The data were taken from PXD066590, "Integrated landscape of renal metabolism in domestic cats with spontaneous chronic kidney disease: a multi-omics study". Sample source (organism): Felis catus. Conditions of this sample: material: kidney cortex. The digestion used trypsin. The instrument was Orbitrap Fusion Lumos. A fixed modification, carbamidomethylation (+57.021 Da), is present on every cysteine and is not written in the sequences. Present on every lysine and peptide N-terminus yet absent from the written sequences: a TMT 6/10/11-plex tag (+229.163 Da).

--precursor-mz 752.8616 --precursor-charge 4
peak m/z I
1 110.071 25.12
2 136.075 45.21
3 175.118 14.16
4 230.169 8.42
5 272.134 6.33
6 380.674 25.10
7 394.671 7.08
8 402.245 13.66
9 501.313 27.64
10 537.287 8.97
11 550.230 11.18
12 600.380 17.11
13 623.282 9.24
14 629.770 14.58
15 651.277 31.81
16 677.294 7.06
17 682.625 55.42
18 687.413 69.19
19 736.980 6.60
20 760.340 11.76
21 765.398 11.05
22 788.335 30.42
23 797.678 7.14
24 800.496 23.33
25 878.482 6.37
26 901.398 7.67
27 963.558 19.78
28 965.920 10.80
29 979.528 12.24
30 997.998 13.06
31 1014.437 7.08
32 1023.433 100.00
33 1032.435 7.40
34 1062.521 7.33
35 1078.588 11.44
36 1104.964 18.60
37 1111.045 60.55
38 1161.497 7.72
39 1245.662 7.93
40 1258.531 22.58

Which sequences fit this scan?
CCTHPEAERLSCAEDYLSVVLNR
Chance of being right: 99%

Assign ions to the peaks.
110.071 -> imm. H | 136.075 -> imm. Y | 175.118 -> y1+ | 230.169 -> tag ion | 272.134 -> y2-NH3+ | 394.671 -> b4++ | 402.245 -> y3+ | 501.313 -> y4+ | 550.230 -> b2+ | 600.380 -> y5+ | 623.282 -> a3+ | 651.277 -> b3+ | 677.294 -> b9-NH3++ | 682.625 -> b15+++ | 687.413 -> y6+ | 736.980 -> b16+++ | 760.340 -> a4+ | 788.335 -> b4+ | 800.496 -> y7+ | 901.398 -> b13++ | 963.558 -> y8+ | 965.920 -> b14++ | 997.998 -> y17++ | 1014.437 -> b6+ | 1023.433 -> b15++ | 1062.521 -> y18++ | 1078.588 -> y9+ | 1104.964 -> b16++ | 1111.045 -> y19++ | 1161.497 -> b17++

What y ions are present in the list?
y1, y3, y4, y5, y6, y7, y8, y9, y17, y18 and y19.

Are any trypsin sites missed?
The count is 1, after R9.